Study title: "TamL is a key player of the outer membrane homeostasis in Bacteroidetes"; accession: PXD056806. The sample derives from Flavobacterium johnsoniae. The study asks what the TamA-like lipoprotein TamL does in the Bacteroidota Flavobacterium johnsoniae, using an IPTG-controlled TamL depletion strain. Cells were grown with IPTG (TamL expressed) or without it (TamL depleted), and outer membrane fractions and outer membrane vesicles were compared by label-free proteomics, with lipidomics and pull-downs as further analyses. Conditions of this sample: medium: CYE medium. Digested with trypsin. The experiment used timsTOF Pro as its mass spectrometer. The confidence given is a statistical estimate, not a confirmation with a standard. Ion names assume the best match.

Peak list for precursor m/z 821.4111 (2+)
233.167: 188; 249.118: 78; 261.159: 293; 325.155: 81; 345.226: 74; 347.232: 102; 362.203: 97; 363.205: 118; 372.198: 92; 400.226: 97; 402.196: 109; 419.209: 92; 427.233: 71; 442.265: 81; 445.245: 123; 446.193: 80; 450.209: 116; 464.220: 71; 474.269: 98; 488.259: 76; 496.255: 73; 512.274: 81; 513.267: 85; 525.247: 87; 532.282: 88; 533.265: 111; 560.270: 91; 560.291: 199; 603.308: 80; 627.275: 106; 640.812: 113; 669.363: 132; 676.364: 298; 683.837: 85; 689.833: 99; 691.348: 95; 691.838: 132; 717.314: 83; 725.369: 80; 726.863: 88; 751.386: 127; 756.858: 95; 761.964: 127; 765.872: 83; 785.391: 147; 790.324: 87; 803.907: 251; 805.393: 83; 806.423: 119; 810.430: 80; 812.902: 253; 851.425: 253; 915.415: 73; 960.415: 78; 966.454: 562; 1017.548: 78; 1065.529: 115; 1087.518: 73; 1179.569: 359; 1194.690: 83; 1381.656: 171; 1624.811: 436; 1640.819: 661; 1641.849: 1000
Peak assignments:
| m/z | ion |
|---|---|
| 345.226 | y(3) |
| 474.269 | y(4) |
| 603.308 | y(5) |
| 851.425 | y(7) |
| 966.454 | y(8) |
| 1065.529 | y(9) |
| 533.265 | y(9) 2+ |
| 1179.569 | y(10) |
| 640.812 | y(11) 2+ |
| 1381.656 | y(12) |
| 261.159 | b(2) |
| 362.203 | b(3) |
| 676.364 | b(6) |
| 445.245 | b(4)-H2O |
| 560.270 | b(5)-NH3 |
| 233.167 | a(2) |
| 812.902 | parent-NH3 2+ |
Call: IFTTNVDTFEEVAR
Conf.: 0.99
Runners-up: none
Mods: none
Matched intensity: 34%
Backbone bonds with an ion: 9 of 13
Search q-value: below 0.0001
Protein: Enamine deaminase RidA, house cleaning of reactive enamine intermediates, YjgF/YER057c/UK114 family (SAMN05444388_105119, A0A1M7BSP1)
Protein positions: 77-90
Species: Flavobacterium johnsoniae
Residues the ladder does not order: I1-F2, T8-F9, V12-R14